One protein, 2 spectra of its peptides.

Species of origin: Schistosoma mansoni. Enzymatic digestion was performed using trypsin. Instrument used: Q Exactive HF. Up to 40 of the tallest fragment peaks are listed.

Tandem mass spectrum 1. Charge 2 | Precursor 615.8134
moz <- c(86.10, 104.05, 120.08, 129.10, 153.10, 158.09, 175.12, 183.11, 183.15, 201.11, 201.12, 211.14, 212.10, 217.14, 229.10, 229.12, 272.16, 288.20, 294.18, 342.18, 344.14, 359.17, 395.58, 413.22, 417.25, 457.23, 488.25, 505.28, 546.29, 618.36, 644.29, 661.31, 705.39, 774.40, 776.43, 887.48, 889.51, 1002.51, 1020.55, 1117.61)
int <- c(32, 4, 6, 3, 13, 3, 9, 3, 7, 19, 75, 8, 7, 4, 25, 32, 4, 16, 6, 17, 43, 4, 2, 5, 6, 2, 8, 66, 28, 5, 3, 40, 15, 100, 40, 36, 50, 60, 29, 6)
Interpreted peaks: y6 at 774.40; a2 at 201.12; y8 at 1002.51; b3 at 344.14; y5 at 661.31; y7 at 887.48; b2 at 229.12; immonium L/I at 86.10; y4 at 546.29; y2 at 288.20; y1 at 175.12; y3 at 417.25; y5-NH3 at 644.29; y1-NH3 at 158.09; b4 at 457.23
Peptide matches:
1) DLDIIDEELR (0.99)
Looks chimeric with: IPMLASLPNFK, charge 2, m/z 615.85; its peaks: b2 at 211.14; y2 at 294.18; b3 at 342.18; y4 at 505.28; y5 at 618.36; y6 at 705.39; y7 at 776.43; y8 at 889.51; y9 at 1020.55; y10 at 1117.61

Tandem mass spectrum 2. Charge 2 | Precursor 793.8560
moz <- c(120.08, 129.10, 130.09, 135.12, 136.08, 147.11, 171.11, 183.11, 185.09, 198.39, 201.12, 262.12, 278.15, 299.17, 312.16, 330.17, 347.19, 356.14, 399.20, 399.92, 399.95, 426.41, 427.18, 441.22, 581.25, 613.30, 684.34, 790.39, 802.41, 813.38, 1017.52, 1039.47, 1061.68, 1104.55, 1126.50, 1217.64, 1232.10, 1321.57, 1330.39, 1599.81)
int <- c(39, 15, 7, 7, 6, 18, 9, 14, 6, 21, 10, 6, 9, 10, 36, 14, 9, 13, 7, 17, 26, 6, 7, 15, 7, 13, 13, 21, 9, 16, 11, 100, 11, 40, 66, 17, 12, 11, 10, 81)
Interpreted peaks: y9 at 1039.47; y10 at 1126.50; b3-H2O at 312.16; y1 at 147.11; y7 at 813.38; y1-H2O at 129.10; y3 at 441.22; b3 at 330.17; b2-H2O at 183.11; y6 at 684.34; int PEE at 356.14; y5 at 613.30; b2 at 201.12; y2 at 278.15; y1-NH3 at 130.09; int PEEA at 427.18; immonium Y at 136.08; int SP at 185.09
Peptide matches:
1) LSEMSPEEATAYMK (0.99)

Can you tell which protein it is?
Obg-like ATPase 1 (G4VSL7).

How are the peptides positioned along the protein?
DLDIIDEELR (143-152), LSEMSPEEATAYMK (269-282).

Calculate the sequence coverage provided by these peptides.
Residue count: 24 covered of 396 total (6%).